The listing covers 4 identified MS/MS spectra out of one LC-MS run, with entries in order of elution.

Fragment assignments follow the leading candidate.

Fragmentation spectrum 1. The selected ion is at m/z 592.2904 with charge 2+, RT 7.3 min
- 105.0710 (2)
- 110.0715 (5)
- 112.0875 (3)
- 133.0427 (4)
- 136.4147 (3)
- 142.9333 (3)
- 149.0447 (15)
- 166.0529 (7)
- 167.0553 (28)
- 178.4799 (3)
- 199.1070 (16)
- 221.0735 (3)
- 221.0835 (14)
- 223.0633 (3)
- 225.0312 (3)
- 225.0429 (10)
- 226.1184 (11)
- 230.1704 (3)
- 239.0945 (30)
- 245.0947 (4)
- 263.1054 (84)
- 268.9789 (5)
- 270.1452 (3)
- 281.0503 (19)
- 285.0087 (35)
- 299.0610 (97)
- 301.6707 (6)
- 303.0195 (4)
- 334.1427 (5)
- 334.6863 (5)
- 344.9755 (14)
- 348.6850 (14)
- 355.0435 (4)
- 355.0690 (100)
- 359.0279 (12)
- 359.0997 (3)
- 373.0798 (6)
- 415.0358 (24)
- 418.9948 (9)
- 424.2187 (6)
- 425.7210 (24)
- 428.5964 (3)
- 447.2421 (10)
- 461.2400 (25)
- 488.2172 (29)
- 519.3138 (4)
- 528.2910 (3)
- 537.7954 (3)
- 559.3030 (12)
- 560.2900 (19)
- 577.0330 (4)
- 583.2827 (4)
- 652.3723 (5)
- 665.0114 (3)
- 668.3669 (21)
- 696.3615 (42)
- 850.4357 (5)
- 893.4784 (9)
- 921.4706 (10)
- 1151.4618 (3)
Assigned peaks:
m/z 166.0529: y1 +M(+15.99)
m/z 263.1054: y2 +P
m/z 334.1427: y3 +A
m/z 488.2172: y5 +PG
m/z 559.3030: b4
m/z 696.3615: b5 +H
m/z 348.6850: b5^2
m/z 850.4357: b7 +PG
m/z 425.7210: b7^2
m/z 921.4706: b8 +A
m/z 461.2400: b8^2
m/z 199.1070: y2-64
m/z 245.0947: y2-18
m/z 270.1452: y3-64
m/z 424.2187: y5-64
m/z 668.3669: a5
m/z 893.4784: a8
m/z 560.2900: parent-64^2
m/z 583.2827: parent-18^2
m/z 226.1184: internal PGA
m/z 110.0715: immonium H
m/z 230.1704: whole tag
Call: (+229.16)-ANSGHPGAPM(+15.99)
Assignment confidence: 98%
Modifications: a TMT 6/10/11-plex tag on the N-terminus and oxidation on M10 | Precursor mass error: +0.7 ppm | Share of listed intensity explained: 42% | Observed mass: 1182.566 Da

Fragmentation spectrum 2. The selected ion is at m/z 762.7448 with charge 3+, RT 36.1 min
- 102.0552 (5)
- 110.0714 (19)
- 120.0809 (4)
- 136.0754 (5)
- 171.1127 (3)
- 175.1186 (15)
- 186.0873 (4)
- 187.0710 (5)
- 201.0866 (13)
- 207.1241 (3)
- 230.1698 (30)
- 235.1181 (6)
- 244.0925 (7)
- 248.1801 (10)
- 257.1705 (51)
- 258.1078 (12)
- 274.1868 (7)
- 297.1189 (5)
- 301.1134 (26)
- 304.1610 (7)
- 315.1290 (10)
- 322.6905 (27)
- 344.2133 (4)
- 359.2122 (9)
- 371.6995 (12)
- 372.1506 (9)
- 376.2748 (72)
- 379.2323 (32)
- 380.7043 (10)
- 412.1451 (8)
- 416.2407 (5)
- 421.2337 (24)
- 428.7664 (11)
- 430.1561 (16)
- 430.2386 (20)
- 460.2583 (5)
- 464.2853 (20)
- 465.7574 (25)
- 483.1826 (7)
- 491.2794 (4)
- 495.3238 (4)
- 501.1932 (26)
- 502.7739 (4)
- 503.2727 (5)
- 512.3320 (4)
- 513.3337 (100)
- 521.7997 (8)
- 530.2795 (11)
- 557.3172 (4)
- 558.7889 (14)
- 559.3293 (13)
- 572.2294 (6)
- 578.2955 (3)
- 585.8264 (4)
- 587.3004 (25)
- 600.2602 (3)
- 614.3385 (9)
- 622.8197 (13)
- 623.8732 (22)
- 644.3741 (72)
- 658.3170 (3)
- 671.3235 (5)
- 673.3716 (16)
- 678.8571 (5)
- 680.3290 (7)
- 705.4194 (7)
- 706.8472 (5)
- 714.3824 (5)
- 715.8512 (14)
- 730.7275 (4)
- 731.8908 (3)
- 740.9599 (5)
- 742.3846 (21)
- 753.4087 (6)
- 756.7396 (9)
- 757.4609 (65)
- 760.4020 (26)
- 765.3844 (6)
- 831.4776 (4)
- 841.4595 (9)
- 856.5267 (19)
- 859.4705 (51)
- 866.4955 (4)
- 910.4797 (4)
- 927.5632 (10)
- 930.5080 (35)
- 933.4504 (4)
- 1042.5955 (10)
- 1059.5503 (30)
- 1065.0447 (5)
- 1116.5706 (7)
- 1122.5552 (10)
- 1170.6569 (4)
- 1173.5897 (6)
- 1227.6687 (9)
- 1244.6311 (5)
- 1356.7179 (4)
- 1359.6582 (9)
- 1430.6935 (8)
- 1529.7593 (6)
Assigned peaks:
m/z 376.2748: y1 +K(+229.16)
m/z 513.3337: y2 +H
m/z 257.1705: y2^2
m/z 644.3741: y3 +M
m/z 322.6905: y3^2
m/z 757.4609: y4 +L
m/z 379.2323: y4^2
m/z 856.5267: y5 +V
m/z 428.7664: y5^2
m/z 927.5632: y6 +A
m/z 464.2853: y6^2
m/z 1042.5955: y7 +N(+0.98)
m/z 521.7997: y7^2
m/z 557.3172: y8^2 +A
m/z 1170.6569: y9 +G
m/z 585.8264: y9^2
m/z 1227.6687: y10 +G
m/z 614.3385: y10^2
m/z 1356.7179: y11 +E
m/z 678.8571: y11^2
m/z 714.3824: y12^2 +A
m/z 359.2122: b1 +(+229.16)-E
m/z 460.2583: b2 +T
m/z 559.3293: b3 +V
m/z 673.3716: b4 +N
m/z 760.4020: b5 +S
m/z 859.4705: b6 +V
m/z 930.5080: b7 +A
m/z 1059.5503: b8 +E
m/z 1116.5706: b9 +G
m/z 1173.5897: b10 +G
m/z 1244.6311: b11 +A
m/z 1359.6582: b12 +N(+0.98)
m/z 1430.6935: b13 +A
m/z 1529.7593: b14 +V
m/z 495.3238: y2-18
m/z 841.4595: b6-18
m/z 831.4776: a6
m/z 756.7396: parent-18^3
m/z 171.1127: internal VA
m/z 186.0873: internal GGA
m/z 187.0710: internal EG
m/z 201.0866: internal AE
m/z 244.0925: internal EGG
m/z 258.1078: internal AEG
m/z 301.1134: internal GGAN(+0.98)
m/z 315.1290: internal AEGG
m/z 102.0552: immonium E
m/z 110.0714: immonium H
m/z 230.1698: whole tag
Call: (+229.16)-ETVNSVAEGGAN(+0.98)AVLMHK(+229.16)
Assignment confidence: 99%
Modifications: a TMT 6/10/11-plex tag on the N-terminus, deamidation on N12 and a TMT 6/10/11-plex tag on K18 | Precursor mass error: +1.5 ppm | Share of listed intensity explained: 67% | Observed mass: 2285.213 Da

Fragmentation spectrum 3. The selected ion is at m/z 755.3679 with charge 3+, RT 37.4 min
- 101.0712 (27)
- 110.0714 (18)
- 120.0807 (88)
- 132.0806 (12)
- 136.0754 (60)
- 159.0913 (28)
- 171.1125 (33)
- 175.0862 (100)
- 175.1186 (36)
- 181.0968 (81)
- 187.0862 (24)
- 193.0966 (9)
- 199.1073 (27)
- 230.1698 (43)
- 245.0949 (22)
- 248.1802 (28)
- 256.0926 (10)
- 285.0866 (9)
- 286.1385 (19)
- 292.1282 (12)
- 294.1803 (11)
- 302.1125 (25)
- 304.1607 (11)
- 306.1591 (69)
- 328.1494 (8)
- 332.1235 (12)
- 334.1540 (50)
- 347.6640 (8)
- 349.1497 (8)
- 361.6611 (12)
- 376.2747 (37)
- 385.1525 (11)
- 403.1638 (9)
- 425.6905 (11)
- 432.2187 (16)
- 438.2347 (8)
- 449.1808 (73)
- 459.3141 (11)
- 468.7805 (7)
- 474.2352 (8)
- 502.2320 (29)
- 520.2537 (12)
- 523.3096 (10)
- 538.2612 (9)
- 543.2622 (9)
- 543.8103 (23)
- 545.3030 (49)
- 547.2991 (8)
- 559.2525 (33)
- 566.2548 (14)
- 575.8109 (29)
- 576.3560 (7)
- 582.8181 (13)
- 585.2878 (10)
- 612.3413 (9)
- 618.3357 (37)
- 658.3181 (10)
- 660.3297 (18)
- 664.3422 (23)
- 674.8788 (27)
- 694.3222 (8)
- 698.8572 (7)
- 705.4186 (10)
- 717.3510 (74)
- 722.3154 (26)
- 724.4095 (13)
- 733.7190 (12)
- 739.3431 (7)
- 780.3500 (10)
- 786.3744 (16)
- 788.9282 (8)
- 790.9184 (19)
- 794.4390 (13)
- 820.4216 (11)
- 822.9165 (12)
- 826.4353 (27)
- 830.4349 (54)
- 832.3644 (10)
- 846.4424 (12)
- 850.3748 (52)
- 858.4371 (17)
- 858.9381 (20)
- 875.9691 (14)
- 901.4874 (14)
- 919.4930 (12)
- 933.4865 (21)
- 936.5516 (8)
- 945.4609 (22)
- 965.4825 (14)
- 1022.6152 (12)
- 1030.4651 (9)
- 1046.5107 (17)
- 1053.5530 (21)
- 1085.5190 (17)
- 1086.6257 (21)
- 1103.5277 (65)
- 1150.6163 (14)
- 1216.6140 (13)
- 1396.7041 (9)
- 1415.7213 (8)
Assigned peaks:
m/z 175.1186: y1 +R
m/z 304.1607: y2 +E
m/z 432.2187: y3 +Q
m/z 545.3030: y4 +L
m/z 660.3297: y5 +D
m/z 717.3510: y6 +G
m/z 830.4349: y7 +L
m/z 945.4609: y8 +D
m/z 1046.5107: y9 +T
m/z 1103.5277: y10 +G
m/z 1216.6140: y11 +L
m/z 245.0949: b2 +M(+15.99)P
m/z 332.1235: b3 +S
m/z 403.1638: b4 +A
m/z 502.2320: b5 +V
m/z 559.2525: b6 +G
m/z 722.3154: b7 +Y
m/z 850.3748: b8 +Q
m/z 1085.5190: y10-18
m/z 543.2622: y10-18^2
m/z 1396.7041: y13-18
m/z 698.8572: y13-18^2
m/z 181.0968: b2-64
m/z 385.1525: b4-18
m/z 438.2347: b5-64
m/z 658.3181: b7-64
m/z 786.3744: b8-64
m/z 832.3644: b8-18
m/z 1030.4651: b10-18
m/z 474.2352: a5
m/z 694.3222: a7
m/z 286.1385: internal DLG
m/z 349.1497: internal GYQ
m/z 585.2878: internal PTLGTD
m/z 101.0712: immonium Q
m/z 136.0754: immonium Y
Call: M(+15.99)PSAVGYQPTLGTDLGDLQER
Assignment confidence: 98%
Modifications: oxidation on M1 | Precursor mass error: +1.2 ppm | Share of listed intensity explained: 40% | Observed mass: 2263.082 Da

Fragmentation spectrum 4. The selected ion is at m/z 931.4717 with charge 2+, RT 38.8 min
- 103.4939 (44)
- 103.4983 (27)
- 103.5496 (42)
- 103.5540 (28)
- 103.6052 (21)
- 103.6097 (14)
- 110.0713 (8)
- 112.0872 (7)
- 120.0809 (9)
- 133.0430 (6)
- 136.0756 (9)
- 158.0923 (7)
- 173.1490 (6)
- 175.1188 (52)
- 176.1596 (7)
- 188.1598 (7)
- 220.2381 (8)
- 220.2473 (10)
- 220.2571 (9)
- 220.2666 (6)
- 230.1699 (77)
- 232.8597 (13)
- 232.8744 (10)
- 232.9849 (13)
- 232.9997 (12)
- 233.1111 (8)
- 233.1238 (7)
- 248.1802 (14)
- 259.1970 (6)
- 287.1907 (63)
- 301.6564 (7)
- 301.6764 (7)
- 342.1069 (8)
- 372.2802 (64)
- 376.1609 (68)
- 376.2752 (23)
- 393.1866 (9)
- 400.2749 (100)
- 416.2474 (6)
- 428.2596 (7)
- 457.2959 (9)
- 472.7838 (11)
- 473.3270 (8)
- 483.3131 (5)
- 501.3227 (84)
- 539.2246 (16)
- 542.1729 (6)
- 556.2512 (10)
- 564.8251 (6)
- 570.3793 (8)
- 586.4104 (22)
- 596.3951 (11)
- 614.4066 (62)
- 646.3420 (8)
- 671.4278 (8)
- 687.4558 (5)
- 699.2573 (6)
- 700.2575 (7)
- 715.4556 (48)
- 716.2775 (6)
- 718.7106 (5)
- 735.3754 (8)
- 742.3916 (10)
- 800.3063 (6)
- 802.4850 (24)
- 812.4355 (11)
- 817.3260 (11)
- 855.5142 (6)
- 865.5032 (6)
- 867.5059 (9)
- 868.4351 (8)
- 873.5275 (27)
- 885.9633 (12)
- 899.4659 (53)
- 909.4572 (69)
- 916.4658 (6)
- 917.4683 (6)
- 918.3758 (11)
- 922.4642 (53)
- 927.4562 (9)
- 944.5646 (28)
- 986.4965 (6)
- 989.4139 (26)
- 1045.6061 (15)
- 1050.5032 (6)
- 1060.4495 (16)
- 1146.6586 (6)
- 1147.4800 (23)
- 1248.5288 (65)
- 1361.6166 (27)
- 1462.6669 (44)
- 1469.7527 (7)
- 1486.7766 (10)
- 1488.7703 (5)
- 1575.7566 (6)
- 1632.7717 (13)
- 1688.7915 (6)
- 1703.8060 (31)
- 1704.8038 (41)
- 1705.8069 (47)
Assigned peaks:
m/z 175.1188: y1 +R
m/z 393.1866: y2 +W(+31.99)
m/z 556.2512: y3 +Y
m/z 716.2775: y4 +C(+57.02)
m/z 817.3260: y5 +T
m/z 918.3758: y6 +T
m/z 989.4139: y7 +A
m/z 1060.4495: y8 +A
m/z 1147.4800: y9 +S
m/z 1248.5288: y10 +T
m/z 1361.6166: y11 +I
m/z 1462.6669: y12 +T
m/z 1575.7566: y13 +I
m/z 287.1907: b1 +(+229.16)-G
m/z 400.2749: b2 +I
m/z 501.3227: b3 +T
m/z 614.4066: b4 +I
m/z 715.4556: b5 +T
m/z 802.4850: b6 +S
m/z 873.5275: b7 +A
m/z 944.5646: b8 +A
m/z 1045.6061: b9 +T
m/z 1146.6586: b10 +T
m/z 1469.7527: b12 +C(+57.02)Y
m/z 158.0923: y1-17
m/z 376.1609: y2-17
m/z 539.2246: y3-17
m/z 699.2573: y4-17
m/z 800.3063: y5-17
m/z 483.3131: b3-18
m/z 596.3951: b4-18
m/z 855.5142: b7-18
m/z 259.1970: a1
m/z 372.2802: a2
m/z 473.3270: a3
m/z 586.4104: a4
m/z 687.4558: a5
m/z 922.4642: parent-18^2
m/z 542.1729: internal C(+57.02)YW(+31.99)
m/z 112.0872: immonium R-17
m/z 133.0430: immonium C(cam)
m/z 136.0756: immonium Y
m/z 230.1699: whole tag
Call: (+229.16)-GITITSAATTC(+57.02)YW(+31.99)R
Assignment confidence: 90%
Modifications: a TMT 6/10/11-plex tag on the N-terminus, carbamidomethylation on C11 and dioxidation on W13 | Precursor mass error: +2.4 ppm | Share of listed intensity explained: 59% | Observed mass: 1860.929 Da

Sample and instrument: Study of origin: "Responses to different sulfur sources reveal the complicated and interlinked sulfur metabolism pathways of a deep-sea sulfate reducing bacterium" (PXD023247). Biological source: Oceanidesulfovibrio marinus. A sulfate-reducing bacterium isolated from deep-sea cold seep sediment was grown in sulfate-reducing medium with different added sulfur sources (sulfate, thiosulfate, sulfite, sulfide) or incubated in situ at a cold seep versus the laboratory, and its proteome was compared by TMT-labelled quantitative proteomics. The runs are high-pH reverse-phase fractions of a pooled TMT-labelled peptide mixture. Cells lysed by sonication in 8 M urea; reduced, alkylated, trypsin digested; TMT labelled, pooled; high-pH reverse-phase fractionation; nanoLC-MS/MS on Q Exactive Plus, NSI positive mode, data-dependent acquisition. Sample conditions: run type: fraction series; strain: CS1; material: cells. Protease used: trypsin. Fragmentation was carried out by HCD, with Q Exactive Plus as the instrument.